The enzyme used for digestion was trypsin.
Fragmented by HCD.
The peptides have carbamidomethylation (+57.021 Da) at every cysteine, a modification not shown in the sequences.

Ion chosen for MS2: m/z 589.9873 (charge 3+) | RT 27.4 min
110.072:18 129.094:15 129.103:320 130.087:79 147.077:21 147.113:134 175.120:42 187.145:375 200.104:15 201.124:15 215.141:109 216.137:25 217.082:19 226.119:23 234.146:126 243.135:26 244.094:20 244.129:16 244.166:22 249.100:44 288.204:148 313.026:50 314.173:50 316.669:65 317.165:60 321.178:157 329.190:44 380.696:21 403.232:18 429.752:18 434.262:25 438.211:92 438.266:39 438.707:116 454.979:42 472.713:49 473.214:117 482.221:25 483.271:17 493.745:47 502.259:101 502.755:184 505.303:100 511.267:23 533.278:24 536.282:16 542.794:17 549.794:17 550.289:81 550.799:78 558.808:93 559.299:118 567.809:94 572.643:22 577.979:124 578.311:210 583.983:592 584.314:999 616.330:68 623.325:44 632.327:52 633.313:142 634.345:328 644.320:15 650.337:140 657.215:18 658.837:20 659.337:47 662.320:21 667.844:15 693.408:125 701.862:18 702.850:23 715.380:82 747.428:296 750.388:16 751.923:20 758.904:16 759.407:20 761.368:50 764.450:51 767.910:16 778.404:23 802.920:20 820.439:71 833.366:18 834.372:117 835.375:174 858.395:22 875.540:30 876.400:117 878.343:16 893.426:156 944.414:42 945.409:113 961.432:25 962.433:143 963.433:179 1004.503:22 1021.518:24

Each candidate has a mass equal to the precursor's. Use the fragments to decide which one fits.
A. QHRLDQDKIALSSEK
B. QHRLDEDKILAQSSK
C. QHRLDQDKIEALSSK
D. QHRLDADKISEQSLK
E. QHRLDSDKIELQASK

QHRLDQDKIEALSSK (C). Counting the matched b and y ions gives 12 for A, 7 for B, 19 for C, 4 for D and 6 for E.

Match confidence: 99%
Fragment annotation:
| m/z | ion |
|---|---|
| 147.113 | y(1) |
| 234.146 | y(2) |
| 321.178 | y(3) |
| 434.262 | y(4) |
| 505.303 | y(5) |
| 634.345 | y(6) |
| 747.428 | y(7) |
| 438.266 | y(8) 2+ |
| 751.923 | y(13) 2+ |
| 820.439 | y(14) 2+ |
| 650.337 | b(5) |
| 778.404 | b(6) |
| 893.426 | b(7) |
| 1021.518 | b(8) |
| 511.267 | b(8) 2+ |
| 567.809 | b(9) 2+ |
| 632.327 | b(10) 2+ |
| 667.844 | b(11) 2+ |
| 767.910 | b(13) 2+ |
| 129.103 | y(1)-H2O |
| 130.087 | y(1)-NH3 |
| 216.137 | y(2)-H2O |
| 616.330 | y(6)-H2O |
| 429.752 | y(8)-NH3 2+ |
| 550.799 | y(10)-H2O 2+ |
| 249.100 | b(2)-NH3 |
| 633.313 | b(5)-NH3 |
| 316.669 | b(5)-H2O 2+ |
| 317.165 | b(5)-NH3 2+ |
| 761.368 | b(6)-NH3 |
| 380.696 | b(6)-H2O 2+ |
| 876.400 | b(7)-NH3 |
| 438.211 | b(7)-H2O 2+ |
| 438.707 | b(7)-NH3 2+ |
| 1004.503 | b(8)-NH3 |
| 502.259 | b(8)-H2O 2+ |
| 502.755 | b(8)-NH3 2+ |
| 558.808 | b(9)-H2O 2+ |
| 559.299 | b(9)-NH3 2+ |
| 623.325 | b(10)-H2O 2+ |
| 658.837 | b(11)-H2O 2+ |
| 659.337 | b(11)-NH3 2+ |
| 715.380 | b(12)-H2O 2+ |
| 758.904 | b(13)-H2O 2+ |
| 802.920 | b(14)-NH3 2+ |
| 583.983 | precursor-H2O 3+ |
| 584.314 | precursor-NH3 3+ |
| 201.124 | LS internal |
| 215.141 | IE-CO internal |
| 243.135 | IE internal |
| 244.094 | DQ internal |
| 244.129 | DK internal |
| 314.173 | IEA internal |
| 110.072 | H immonium |
| 759.407 | b(13)-H2O 2+ iso1 |